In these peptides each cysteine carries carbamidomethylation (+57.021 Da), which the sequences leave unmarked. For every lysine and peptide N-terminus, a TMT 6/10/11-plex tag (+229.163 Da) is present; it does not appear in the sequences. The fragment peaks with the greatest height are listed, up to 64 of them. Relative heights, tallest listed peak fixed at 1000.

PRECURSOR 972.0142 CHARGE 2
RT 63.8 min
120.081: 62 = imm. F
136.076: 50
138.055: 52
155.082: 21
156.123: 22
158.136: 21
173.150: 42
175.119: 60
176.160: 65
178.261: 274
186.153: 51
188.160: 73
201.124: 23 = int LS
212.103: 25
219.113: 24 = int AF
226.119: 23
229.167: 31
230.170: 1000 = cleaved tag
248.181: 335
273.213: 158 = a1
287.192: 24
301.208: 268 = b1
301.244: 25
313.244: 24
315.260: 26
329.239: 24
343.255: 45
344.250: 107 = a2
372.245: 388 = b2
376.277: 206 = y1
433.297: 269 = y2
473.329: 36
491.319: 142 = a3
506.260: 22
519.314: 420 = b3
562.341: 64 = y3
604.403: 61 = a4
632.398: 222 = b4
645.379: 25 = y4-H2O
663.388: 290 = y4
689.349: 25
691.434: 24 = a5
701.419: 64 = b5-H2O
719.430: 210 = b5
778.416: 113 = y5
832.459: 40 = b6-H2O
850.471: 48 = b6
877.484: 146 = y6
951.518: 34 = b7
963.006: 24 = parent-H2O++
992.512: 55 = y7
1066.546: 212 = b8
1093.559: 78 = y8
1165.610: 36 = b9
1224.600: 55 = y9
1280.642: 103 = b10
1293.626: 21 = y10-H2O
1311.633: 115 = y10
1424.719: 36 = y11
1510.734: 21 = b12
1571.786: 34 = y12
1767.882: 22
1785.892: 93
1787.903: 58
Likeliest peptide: AAFLSMTDVDTEGK
Reliability: 0.99
PTMs: only the fixed ones; Mass error: +0.8 ppm; Explained intensity: 77%; Cleavages seen: 13 of 13; Neutral mass: 1942.014 Da

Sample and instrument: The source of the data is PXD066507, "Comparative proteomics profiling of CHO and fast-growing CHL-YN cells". The sample was taken from Cricetulus griseus. Sample conditions: tmt channels: CHO-K1-IgG cells, CHL-YN-IgG cells, lung tissue (triplicates); fraction: 12. Proteins were cut into peptides with trypsin. Measured on Orbitrap Fusion Lumos (HCD).